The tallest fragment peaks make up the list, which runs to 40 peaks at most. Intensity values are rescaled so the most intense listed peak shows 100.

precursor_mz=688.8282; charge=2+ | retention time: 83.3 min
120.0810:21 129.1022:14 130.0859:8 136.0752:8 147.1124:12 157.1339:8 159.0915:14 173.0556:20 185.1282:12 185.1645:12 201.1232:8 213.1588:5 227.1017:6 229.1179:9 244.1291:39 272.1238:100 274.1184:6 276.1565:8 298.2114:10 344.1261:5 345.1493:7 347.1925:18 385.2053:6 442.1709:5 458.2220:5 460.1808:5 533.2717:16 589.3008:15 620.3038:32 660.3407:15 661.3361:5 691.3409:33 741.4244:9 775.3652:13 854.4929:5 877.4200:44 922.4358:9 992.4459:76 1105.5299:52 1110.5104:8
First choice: DGVIDWASWAEK
Confidence in the match: 0.99
Modifications: none
Calculated monoisotopic mass: 1375.6408 Da
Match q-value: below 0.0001
Protein: Nucleoside diphosphate kinase (A0A7M7GFR3)
Protein's organism: Nasonia vitripennis
Observed mass: 1375.642 Da
Residues whose order the peaks leave open: D1-G2
Peak annotations: y(1)-H2O = 129.1022 | y(1)-NH3 = 130.0859 | y(1) = 147.1124 | immonium W = 159.0915 | b(2) = 173.0556 | internal VI-CO = 185.1645 | internal ID-CO = 201.1232 | internal VI = 213.1588 | internal ID = 229.1179 | a(3) = 244.1291 | b(3) = 272.1238 | internal SW = 274.1184 | y(2) = 276.1565 | y(3) = 347.1925 | b(4) = 385.2053 | internal DWAS = 460.1808 | y(4) = 533.2717 | y(5) = 620.3038 | y(6) = 691.3409 | y(7) = 877.4200 | y(8) = 992.4459 | y(9) = 1105.5299
Probable second peptide in the scan: LALVTGGEIVSTFDAPDMVK (3+), giving b(2) = 185.1282 | b(3) = 298.2114 | y(5) = 589.3008 | y(6) = 660.3407 | y(7) = 775.3652 | b(9) = 854.4929 | y(8) = 922.4358 | y(10) = 1110.5104

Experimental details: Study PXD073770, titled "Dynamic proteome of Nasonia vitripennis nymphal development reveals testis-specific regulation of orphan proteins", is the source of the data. The sample material stems from Nasonia vitripennis. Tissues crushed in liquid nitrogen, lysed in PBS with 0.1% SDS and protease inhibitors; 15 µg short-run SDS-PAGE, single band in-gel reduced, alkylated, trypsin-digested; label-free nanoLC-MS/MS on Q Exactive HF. Digestion protease: trypsin. The mass spectrometer used for acquisition was Q Exactive HF.